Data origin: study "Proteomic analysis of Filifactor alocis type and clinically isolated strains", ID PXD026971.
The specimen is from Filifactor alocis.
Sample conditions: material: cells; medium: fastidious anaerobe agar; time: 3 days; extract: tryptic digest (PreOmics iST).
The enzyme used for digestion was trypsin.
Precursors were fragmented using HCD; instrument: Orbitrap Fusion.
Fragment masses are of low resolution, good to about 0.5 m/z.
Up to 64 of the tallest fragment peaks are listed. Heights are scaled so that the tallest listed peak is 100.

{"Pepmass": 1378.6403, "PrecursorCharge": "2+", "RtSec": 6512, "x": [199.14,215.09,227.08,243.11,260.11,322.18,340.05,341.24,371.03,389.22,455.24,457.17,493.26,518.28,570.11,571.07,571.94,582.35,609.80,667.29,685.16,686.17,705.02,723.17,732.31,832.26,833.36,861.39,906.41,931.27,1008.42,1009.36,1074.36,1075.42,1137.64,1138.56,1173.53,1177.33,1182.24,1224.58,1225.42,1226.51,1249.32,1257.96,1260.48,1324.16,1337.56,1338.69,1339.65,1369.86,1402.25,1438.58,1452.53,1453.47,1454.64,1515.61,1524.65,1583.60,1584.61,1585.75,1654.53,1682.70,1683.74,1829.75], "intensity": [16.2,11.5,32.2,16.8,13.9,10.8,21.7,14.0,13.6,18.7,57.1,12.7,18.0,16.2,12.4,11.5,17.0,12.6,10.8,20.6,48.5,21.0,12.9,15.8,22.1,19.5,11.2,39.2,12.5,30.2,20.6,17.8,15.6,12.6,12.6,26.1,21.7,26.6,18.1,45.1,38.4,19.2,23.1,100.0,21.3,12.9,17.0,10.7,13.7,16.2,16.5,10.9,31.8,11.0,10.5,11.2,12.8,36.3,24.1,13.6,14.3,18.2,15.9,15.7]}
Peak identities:
260.11  y(2)
389.22  y(3)
518.28  y(4)
732.31  y(6)
861.39  y(7)
1008.42  y(8)
1224.58  y(10)
1337.56  y(11)
1452.53  y(12)
1583.60  y(13)
1682.70  y(14)
1829.75  y(15)
1257.96  y(21)++
340.05  b(3)
582.35  b(5)
1074.36  b(9)
1173.53  b(10)
322.18  b(3)-H2O
215.09  a(2)
243.11  b(2) or y(2)-NH3
1369.86  precursor-H2O++
1075.42  b(9) 13C
1225.42  y(10) 13C
1338.69  y(11) 13C
1453.47  y(12) 13C
1584.61  y(13) 13C
1683.74  y(14) 13C
Peptide call: ELPELDDDFVMDISEFETLEELK
Assignment confidence: very high, 99%
Precursor error: -0.5 ppm; Cleavages seen: 15 of 22; Source protein: Trigger factor (tig, D6GU56); Location: 246-268; Protein's organism: Filifactor alocis